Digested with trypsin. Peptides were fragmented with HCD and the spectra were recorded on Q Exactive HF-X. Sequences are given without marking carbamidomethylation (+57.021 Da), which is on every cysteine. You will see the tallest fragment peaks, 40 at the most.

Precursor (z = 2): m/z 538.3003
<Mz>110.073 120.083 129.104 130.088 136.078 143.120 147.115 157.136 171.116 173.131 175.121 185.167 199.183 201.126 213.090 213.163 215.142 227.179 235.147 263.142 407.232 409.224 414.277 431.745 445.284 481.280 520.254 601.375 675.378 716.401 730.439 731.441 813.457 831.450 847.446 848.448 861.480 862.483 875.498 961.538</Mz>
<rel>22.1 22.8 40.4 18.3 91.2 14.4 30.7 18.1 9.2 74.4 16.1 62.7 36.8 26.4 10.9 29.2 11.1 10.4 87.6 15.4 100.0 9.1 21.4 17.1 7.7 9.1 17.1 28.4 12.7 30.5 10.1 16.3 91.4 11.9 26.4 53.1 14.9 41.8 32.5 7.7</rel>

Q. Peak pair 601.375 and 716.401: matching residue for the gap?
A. The residue matching the gap of 115.026 is asparagine (N) with deamidation, residue mass 115.027.

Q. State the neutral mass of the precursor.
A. The m/z less the proton mass (1.00728), all multiplied by 2, is 1074.586 Da.

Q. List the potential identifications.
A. {"VYPN[+0.9840]GVQGLK": "99%"}

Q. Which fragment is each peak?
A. 129.104 y1-H2O | 130.088 y1-NH3 | 136.078 Imm-Y | 143.120 GL-CO internal | 147.115 y1 | 171.116 GL internal | 213.090 PN[+0.9840] internal | 235.147 a2 | 263.142 b2 | 407.232 y8(2+) | 445.284 y4 | 601.375 y6 | 716.401 y7 | 813.457 y8

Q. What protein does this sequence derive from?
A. Phosphonate ABC transporter ATP-binding protein (phnC, A0AAW9JV11, Carnobacterium maltaromaticum), residues 20 to 29.

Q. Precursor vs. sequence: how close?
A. Compared with the calculated m/z (538.2928), the error amounts to +14.0 ppm.

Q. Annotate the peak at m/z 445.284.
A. The ion y4 accounts for m/z 445.284: the last 4 residues (QGLK), charge 1+.